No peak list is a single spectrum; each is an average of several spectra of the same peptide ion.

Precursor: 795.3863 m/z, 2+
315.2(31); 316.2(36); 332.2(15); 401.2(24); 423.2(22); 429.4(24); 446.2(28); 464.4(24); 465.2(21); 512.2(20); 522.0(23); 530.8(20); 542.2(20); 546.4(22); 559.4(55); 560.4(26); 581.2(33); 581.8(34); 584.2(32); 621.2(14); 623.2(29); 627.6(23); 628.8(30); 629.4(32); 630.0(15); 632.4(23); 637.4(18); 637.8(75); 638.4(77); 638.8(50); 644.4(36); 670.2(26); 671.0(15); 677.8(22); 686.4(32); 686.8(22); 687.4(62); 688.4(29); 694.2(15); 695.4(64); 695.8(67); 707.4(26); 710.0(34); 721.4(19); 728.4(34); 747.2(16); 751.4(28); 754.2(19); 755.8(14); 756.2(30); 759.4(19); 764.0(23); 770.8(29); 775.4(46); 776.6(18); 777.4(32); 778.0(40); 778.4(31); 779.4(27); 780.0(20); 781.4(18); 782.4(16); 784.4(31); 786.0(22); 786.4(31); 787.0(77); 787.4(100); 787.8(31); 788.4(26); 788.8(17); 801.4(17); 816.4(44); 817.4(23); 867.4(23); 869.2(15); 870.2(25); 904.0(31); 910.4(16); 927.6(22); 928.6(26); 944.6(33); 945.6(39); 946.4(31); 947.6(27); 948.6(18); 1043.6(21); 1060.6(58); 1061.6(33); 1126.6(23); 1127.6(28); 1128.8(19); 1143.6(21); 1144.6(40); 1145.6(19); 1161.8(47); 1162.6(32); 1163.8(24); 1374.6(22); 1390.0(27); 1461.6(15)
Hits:
* AEDLTDEEKLNNAK, probability 99%
PTMs: none | Order not shown by the fragments: A1-E2, N12-K14
Matched peaks:
b3: 316.2
y3: 332.2
a4: 401.2
b4: 429.4
y4: 446.2
y9²⁺: 530.8
y5: 559.4
y5 iso1: 560.4
y6: 687.4
y6 iso1: 688.4
y12²⁺: 695.4
parent-H2O²⁺: 786.4
y7: 816.4
y7 iso1: 817.4
y8-H2O: 927.6
y8: 945.6
y9-NH3: 1043.6
y9: 1060.6
y9 iso1: 1061.6
b10-H2O: 1126.6
b10-NH3: 1127.6
y10-H2O: 1143.6
b10: 1144.6
b10 iso1: 1145.6
y10: 1161.8

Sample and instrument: The sample derives from Danio rerio. Frag. method: CID. The fragment scans are low resolution (about ±0.5 m/z).